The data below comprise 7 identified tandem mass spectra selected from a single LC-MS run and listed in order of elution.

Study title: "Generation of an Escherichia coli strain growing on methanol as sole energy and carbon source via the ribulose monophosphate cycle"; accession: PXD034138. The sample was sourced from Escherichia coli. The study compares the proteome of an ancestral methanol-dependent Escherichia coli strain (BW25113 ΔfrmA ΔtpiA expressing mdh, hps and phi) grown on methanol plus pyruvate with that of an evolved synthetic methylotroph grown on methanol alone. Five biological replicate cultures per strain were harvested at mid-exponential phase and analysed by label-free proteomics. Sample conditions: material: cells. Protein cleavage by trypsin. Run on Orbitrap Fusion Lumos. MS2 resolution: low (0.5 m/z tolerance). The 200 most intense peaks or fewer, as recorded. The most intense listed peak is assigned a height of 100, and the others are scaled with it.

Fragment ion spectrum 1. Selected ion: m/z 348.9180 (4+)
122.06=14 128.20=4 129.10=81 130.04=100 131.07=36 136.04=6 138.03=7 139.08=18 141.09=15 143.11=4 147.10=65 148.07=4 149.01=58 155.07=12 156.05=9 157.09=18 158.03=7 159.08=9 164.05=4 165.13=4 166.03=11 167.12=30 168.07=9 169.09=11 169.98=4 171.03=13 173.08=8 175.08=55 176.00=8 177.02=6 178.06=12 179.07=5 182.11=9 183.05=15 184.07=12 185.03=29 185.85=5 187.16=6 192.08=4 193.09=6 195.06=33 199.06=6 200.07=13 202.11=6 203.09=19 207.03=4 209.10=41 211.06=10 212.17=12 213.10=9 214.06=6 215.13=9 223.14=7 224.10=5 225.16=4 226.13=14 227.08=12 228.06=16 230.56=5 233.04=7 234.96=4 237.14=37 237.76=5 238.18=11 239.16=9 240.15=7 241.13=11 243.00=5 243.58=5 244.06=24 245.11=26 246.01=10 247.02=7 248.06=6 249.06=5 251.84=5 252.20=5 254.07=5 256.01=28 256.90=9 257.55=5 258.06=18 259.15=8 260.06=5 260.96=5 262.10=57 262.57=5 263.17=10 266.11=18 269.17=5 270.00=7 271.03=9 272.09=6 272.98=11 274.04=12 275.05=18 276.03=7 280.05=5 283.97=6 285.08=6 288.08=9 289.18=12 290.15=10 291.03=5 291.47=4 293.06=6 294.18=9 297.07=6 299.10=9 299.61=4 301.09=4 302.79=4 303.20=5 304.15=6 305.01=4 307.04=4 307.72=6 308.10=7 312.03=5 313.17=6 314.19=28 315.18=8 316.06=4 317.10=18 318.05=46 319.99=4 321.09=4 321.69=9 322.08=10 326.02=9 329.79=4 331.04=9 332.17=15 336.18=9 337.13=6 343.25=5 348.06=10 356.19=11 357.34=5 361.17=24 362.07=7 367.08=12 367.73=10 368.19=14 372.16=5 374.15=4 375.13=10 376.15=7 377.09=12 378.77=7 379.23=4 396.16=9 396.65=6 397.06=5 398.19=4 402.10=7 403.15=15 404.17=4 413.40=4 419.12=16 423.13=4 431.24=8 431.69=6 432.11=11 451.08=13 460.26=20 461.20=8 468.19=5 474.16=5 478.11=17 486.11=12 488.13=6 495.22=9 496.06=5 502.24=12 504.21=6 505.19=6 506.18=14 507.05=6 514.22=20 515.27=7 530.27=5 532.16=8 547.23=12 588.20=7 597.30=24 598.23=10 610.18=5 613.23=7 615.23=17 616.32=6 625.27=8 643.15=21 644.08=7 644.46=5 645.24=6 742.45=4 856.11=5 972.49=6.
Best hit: TTEQSWQQQTR
Estimated probability: 0.99
Elemental formula: C57H89N19O22
Calculated monoisotopic mass: 1391.6430 Da
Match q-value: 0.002
Protein: Cell division protein FtsN (ftsN, P29131)
Residues: 174-184
Species: Escherichia coli
Peaks accounted for: {"159.08": "imm(W)", "175.08": "y_1", "185.03": "b_2-H2O", "203.09": "b_2", "332.17": "b_3", "431.24": "b_7²⁺", "460.26": "b_4", "461.20": "b_4 iso1", "495.22": "b_8²⁺", "547.23": "b_5"}

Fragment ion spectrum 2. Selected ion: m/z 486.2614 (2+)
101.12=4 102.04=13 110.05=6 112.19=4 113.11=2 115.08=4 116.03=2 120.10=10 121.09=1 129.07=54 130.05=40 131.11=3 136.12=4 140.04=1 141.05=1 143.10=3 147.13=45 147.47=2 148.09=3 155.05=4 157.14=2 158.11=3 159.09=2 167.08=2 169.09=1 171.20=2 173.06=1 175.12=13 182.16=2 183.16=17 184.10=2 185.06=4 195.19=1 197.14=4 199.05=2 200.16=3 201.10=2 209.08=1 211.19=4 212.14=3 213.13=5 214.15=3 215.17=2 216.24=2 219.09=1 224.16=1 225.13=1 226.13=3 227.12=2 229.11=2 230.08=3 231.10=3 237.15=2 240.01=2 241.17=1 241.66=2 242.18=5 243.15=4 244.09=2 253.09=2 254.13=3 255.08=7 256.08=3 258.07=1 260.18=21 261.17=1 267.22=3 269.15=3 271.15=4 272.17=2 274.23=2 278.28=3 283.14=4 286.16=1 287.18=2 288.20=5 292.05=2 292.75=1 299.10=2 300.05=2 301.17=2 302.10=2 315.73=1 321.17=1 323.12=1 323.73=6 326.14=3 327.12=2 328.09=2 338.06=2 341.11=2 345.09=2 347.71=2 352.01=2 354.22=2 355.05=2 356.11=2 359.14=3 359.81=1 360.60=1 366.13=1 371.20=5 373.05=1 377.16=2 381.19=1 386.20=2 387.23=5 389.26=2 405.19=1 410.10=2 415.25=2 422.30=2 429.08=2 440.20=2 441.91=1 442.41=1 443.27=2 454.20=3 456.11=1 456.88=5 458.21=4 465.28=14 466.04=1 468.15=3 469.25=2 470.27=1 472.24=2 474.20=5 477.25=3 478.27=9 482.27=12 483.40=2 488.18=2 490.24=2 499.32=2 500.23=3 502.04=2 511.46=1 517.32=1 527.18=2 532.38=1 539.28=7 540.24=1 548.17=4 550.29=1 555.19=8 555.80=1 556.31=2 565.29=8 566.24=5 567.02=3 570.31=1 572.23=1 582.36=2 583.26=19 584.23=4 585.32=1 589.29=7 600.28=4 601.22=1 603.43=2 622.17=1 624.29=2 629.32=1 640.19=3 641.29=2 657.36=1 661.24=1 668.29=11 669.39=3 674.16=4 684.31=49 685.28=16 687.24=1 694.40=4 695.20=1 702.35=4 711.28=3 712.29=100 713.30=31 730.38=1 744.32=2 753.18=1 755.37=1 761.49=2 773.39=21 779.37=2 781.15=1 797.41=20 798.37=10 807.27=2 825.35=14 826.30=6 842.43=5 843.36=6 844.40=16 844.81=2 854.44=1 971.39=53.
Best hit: [-17.0265]-QVDRTELK
Estimated probability: 0.99
Elemental formula: C41H70N12O15
Calculated monoisotopic mass: 970.5084 Da
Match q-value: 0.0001
Protein: Elongation factor 4 (lepA, P60787)
Residues: 244-251
Species: Escherichia coli
Peaks accounted for: {"129.07": "y_1-H2O", "147.13": "y_1", "183.16": "a_2", "211.19": "b_2", "242.18": "y_2-H2O", "260.18": "y_2", "326.14": "b_3", "371.20": "y_3-H2O", "465.28": "b_4-NH3", "472.24": "y_4-H2O", "482.27": "b_4", "483.40": "b_4 iso1", "565.29": "b_5-H2O", "583.26": "b_5", "584.23": "b_5 iso1", "684.31": "a_6", "712.29": "b_6", "713.30": "b_6 iso1", "797.41": "a_7", "825.35": "b_7", "826.30": "b_7 iso1", "842.43": "y_7-H2O"}

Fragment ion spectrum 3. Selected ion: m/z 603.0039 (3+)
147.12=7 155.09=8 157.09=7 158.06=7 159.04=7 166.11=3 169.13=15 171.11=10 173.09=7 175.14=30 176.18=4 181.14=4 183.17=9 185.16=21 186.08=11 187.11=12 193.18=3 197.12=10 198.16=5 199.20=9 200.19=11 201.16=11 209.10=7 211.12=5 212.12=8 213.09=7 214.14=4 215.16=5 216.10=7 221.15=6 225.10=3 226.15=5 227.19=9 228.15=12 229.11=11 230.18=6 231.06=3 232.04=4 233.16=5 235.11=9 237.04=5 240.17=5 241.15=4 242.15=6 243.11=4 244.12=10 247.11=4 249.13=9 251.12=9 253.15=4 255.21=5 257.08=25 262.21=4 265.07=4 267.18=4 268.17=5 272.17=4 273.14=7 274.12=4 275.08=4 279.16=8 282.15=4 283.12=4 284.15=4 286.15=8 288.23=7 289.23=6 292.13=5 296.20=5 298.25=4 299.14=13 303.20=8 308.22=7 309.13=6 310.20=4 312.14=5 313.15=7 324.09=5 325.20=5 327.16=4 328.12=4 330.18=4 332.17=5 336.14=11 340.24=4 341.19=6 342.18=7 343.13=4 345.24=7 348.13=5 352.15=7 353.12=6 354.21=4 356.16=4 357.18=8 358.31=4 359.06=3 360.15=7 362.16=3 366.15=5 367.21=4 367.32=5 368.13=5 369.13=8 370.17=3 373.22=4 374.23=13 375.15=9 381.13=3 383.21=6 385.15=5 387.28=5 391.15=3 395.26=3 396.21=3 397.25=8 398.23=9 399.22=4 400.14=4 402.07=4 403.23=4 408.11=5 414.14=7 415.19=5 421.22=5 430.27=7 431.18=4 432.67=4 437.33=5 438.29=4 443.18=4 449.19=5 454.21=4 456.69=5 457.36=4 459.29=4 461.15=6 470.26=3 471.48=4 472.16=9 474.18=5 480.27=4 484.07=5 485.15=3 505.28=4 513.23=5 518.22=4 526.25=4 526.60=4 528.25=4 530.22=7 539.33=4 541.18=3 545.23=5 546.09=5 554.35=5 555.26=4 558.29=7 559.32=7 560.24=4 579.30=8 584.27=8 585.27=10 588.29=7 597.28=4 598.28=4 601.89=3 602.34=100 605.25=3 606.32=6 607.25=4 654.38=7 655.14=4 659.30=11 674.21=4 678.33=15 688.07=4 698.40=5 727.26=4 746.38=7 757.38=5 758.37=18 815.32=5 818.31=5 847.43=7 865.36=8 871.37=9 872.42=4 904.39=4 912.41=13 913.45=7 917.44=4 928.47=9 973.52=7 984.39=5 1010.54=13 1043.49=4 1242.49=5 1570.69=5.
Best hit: AANILIANNPHVFEKR
Estimated probability: 0.95
Elemental formula: C81H131N25O22
Calculated monoisotopic mass: 1805.9901 Da
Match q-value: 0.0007
Protein: ATP-dependent DNA helicase Rep (rep, P09980)
Residues: 286-301
Species: Escherichia coli
Peaks accounted for: {"175.14": "y_1", "257.08": "b_3", "303.20": "y_2", "391.15": "b_8²⁺", "579.30": "y_4", "678.33": "y_5", "815.32": "y_6", "912.41": "y_7", "913.45": "y_7 iso1"}

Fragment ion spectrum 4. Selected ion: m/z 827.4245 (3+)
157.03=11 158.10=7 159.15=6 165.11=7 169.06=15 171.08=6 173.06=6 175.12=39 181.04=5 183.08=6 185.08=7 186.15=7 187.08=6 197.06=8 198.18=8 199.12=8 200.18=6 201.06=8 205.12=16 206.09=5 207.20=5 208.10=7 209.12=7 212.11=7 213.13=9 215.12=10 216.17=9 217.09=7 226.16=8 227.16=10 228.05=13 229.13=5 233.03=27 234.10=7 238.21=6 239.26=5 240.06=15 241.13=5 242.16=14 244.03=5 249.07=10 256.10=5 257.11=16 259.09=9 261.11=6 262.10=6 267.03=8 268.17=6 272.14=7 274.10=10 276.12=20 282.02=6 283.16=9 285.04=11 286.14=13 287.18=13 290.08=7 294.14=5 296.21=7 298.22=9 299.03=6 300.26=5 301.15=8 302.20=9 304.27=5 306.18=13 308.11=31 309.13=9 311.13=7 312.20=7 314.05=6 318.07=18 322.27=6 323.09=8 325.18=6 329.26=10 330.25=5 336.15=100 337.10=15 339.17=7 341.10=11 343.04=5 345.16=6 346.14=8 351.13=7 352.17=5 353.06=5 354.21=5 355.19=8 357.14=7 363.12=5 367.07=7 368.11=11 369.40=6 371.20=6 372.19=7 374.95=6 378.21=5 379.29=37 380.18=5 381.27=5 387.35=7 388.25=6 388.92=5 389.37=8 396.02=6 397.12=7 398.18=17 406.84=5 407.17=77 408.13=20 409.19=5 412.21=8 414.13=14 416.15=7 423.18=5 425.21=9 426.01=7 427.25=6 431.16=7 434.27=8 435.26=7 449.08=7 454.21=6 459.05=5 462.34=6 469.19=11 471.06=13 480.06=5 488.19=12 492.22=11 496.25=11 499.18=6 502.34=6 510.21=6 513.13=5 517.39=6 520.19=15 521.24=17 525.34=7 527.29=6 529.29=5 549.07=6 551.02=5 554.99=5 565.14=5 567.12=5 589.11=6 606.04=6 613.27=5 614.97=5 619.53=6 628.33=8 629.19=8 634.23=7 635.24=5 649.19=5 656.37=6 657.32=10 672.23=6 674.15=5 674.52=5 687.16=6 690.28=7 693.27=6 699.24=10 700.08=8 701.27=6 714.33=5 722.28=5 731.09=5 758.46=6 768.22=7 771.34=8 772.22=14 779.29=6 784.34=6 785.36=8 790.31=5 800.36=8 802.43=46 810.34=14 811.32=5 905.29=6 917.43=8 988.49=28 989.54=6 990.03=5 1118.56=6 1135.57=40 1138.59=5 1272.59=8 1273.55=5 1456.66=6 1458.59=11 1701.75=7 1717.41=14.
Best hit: [-17.0265]-QSHAISTASGVGEHFADKTALITR
Estimated probability: 0.99
Elemental formula: C107H170N32O36
Calculated monoisotopic mass: 2479.2456 Da
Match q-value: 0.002
Protein: UDP-N-acetylmuramoyl-tripeptide--D-alanyl-D-alanine ligase (murF, P11880)
Residues: 393-416
Species: Escherichia coli
Peaks accounted for: {"157.03": "y_1-H2O", "169.06": "b_3²⁺", "175.12": "y_1", "181.04": "b_2-H2O", "259.09": "y_2-NH3", "276.12": "y_2", "287.18": "y_5²⁺", "308.11": "a_3", "318.07": "b_3-H2O", "336.15": "b_3", "371.20": "y_3-H2O", "372.19": "y_3-NH3", "407.17": "b_4", "408.13": "b_4 iso1", "492.22": "a_5", "520.19": "b_5", "656.37": "y_6-H2O", "657.32": "y_6-NH3", "690.28": "b_7-H2O", "779.29": "b_8", "802.43": "y_7", "917.43": "y_8", "988.49": "y_9", "989.54": "y_9 iso1", "1135.57": "y_10", "1272.59": "y_11", "1273.55": "y_11 iso1", "1458.59": "y_13", "1701.75": "y_16"}

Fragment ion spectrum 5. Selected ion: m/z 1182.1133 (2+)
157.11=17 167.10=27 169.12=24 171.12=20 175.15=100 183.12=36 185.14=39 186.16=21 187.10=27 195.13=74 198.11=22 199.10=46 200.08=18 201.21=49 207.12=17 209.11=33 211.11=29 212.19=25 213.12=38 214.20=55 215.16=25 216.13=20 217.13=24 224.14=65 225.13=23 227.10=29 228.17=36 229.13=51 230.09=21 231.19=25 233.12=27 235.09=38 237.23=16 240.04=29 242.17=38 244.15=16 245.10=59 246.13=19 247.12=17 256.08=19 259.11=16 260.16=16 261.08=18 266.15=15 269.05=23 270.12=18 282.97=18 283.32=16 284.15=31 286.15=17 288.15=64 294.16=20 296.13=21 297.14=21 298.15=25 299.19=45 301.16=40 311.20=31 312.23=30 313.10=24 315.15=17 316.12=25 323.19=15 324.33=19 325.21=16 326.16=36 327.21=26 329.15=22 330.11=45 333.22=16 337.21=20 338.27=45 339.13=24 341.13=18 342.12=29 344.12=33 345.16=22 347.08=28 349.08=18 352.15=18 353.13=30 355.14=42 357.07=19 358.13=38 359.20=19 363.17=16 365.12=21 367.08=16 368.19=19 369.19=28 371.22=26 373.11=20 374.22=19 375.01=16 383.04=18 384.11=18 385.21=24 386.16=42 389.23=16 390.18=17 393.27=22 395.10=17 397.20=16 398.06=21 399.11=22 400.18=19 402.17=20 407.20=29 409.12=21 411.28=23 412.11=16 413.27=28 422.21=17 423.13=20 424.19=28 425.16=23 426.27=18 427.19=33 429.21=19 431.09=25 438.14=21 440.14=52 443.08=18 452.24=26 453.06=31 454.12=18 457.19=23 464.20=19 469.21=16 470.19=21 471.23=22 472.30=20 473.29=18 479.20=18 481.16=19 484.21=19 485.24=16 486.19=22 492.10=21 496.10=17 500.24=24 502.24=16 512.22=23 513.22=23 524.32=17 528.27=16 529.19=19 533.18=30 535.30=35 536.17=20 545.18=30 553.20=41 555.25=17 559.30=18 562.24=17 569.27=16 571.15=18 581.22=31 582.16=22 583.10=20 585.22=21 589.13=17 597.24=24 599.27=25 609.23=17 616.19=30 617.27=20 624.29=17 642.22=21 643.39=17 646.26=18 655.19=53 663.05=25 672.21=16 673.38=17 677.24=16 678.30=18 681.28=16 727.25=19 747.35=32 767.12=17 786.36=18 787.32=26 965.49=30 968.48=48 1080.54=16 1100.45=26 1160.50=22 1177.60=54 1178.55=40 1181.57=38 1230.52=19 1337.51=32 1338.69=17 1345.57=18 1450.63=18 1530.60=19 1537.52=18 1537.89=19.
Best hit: QLLDEVQSIC[+57.0215]PPHVTIMQVR
Estimated probability: 0.90
Elemental formula: C102H171N29O31S2
Calculated monoisotopic mass: 2362.2137 Da
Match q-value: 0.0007
Protein: UTP--glucose-1-phosphate uridylyltransferase (galU, P0AEP5)
Residues: 89-108
Species: Escherichia coli
Peaks accounted for: {"157.11": "y_1-H2O", "175.15": "y_1", "214.20": "a_2", "224.14": "b_2-H2O", "242.17": "b_2", "337.21": "b_3-H2O", "338.27": "b_3-NH3", "355.14": "b_3", "402.17": "y_3", "452.24": "b_4-H2O", "470.19": "b_4", "533.18": "y_4", "581.22": "b_5-H2O", "599.27": "b_5", "646.26": "y_5", "681.28": "b_6-NH3", "747.35": "y_6", "1080.54": "y_9", "1177.60": "y_10", "1178.55": "y_10 iso1", "1337.51": "y_11", "1338.69": "y_11 iso1", "1450.63": "y_12", "1537.89": "y_13"}

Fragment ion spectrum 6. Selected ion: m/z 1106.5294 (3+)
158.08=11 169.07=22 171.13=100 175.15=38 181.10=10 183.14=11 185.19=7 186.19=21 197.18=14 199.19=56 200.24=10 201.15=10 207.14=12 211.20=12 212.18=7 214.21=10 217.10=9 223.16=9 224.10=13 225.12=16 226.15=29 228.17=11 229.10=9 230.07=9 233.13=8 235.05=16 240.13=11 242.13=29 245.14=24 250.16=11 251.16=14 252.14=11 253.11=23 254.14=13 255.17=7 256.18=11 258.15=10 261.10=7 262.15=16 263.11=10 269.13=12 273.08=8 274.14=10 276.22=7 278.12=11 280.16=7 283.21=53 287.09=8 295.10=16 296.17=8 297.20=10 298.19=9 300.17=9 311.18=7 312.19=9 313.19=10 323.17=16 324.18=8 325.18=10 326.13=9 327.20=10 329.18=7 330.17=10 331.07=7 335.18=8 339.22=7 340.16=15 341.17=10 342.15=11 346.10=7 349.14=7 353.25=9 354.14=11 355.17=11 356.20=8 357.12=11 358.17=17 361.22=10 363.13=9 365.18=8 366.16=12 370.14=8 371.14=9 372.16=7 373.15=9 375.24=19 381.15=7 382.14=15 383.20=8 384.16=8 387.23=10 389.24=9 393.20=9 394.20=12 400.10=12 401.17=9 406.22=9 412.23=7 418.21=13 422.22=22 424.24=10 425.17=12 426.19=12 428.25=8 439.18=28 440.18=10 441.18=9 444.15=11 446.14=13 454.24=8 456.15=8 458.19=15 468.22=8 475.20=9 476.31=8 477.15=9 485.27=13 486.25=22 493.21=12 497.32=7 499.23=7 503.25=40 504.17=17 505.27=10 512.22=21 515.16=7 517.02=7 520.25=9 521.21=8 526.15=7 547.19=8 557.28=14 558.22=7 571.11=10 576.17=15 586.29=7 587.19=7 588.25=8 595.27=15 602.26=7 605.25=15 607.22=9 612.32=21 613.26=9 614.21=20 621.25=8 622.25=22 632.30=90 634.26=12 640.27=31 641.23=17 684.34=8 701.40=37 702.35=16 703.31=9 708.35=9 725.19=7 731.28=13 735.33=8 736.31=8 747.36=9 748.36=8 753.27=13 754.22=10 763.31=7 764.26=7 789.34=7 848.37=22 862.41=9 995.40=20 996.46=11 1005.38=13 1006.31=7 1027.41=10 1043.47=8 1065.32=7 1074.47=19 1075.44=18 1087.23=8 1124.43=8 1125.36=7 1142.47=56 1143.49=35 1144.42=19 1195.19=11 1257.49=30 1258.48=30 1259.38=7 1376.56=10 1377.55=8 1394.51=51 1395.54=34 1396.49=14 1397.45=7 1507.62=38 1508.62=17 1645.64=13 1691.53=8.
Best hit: VVVGPANYFSHPGSFNHLHDFFTDEQLSR
Estimated probability: 0.99
Elemental formula: C152H213N41O44
Calculated monoisotopic mass: 3316.5690 Da
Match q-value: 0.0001
Protein: Hydroxycarboxylate dehydrogenase A (hcxA, P45579)
Residues: 8-36
Species: Escherichia coli
Peaks accounted for: {"158.08": "y_1-NH3", "171.13": "a_2", "175.15": "y_1", "181.10": "b_2-H2O", "199.19": "b_2", "245.14": "y_2-NH3", "262.15": "y_2", "280.16": "b_3-H2O", "358.17": "y_3-NH3", "375.24": "y_3", "485.27": "y_4-H2O", "486.25": "y_4-NH3", "503.25": "y_4", "504.17": "y_4 iso1", "586.29": "b_11²⁺", "632.30": "y_5", "747.36": "y_6", "848.37": "y_7", "995.40": "y_8", "996.46": "y_8 iso1", "1142.47": "y_9", "1143.49": "y_9 iso1", "1257.49": "y_10", "1376.56": "y_11-H2O", "1394.51": "y_11", "1395.54": "y_11 iso1", "1507.62": "y_12", "1508.62": "y_12 iso1"}

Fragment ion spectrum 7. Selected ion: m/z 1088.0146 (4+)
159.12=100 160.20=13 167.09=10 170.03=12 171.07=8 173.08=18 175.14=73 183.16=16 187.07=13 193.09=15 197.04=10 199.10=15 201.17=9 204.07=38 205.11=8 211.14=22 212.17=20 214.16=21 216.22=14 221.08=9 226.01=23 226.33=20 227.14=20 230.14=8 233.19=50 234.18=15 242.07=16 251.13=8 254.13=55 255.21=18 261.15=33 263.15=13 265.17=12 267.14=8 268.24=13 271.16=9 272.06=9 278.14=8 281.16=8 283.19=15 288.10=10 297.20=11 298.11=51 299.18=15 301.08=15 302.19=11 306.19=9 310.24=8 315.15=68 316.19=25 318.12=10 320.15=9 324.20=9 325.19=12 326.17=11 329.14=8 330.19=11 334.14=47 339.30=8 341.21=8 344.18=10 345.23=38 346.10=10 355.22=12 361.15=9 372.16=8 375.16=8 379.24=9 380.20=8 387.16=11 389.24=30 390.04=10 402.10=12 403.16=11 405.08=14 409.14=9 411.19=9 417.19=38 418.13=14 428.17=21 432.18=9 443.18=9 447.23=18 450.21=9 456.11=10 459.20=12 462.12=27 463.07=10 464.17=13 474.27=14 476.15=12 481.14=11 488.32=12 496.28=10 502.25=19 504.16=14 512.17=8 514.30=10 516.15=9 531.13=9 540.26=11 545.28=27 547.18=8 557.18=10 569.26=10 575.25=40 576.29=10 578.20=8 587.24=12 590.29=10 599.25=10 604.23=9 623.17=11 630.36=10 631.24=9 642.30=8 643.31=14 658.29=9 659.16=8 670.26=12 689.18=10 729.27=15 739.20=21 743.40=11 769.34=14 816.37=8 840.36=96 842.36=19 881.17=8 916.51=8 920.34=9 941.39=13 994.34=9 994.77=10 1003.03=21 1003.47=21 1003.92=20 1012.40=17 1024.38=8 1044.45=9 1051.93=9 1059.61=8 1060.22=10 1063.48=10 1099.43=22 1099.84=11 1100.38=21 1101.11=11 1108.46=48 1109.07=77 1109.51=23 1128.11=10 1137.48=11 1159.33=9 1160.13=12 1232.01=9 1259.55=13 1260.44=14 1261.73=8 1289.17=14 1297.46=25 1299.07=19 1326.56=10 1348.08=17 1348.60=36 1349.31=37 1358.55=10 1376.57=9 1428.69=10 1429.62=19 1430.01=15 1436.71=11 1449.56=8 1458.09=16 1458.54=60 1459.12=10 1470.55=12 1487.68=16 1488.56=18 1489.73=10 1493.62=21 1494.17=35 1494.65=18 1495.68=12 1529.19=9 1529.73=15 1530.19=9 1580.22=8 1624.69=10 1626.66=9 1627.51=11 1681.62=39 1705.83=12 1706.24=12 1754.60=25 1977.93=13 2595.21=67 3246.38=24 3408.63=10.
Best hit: LFWQLPGVYSTAAGYTGGYTPNPTYREVC[+57.0215]SGDTGHAEAVR
Estimated probability: 0.99
Elemental formula: C194H282N52O61S
Calculated monoisotopic mass: 4348.0284 Da
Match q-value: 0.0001
Protein: Peptide methionine sulfoxide reductase MsrA (msrA, P0A744)
Residues: 59-98
Species: Escherichia coli
Peaks accounted for: {"159.12": "imm(W)", "173.08": "y_3²⁺", "175.14": "y_1", "233.19": "a_2", "261.15": "b_2", "345.23": "y_3", "447.23": "b_3", "474.27": "y_4", "545.28": "y_5", "547.18": "a_4", "575.25": "b_4", "576.29": "b_4 iso1", "630.36": "y_12²⁺", "840.36": "y_8", "842.36": "b_7", "941.39": "b_8", "1003.03": "y_18²⁺", "1012.40": "y_10", "1099.43": "y_11", "1108.46": "y_20²⁺", "1159.33": "y_21²⁺", "1259.55": "y_12", "1297.46": "y_24²⁺", "1348.60": "y_25²⁺", "1358.55": "y_13", "1429.62": "y_26²⁺", "1458.54": "y_27²⁺", "1487.68": "y_14", "1488.56": "y_14 iso1", "1494.17": "y_28²⁺", "1529.19": "y_29²⁺", "3408.63": "y_32"}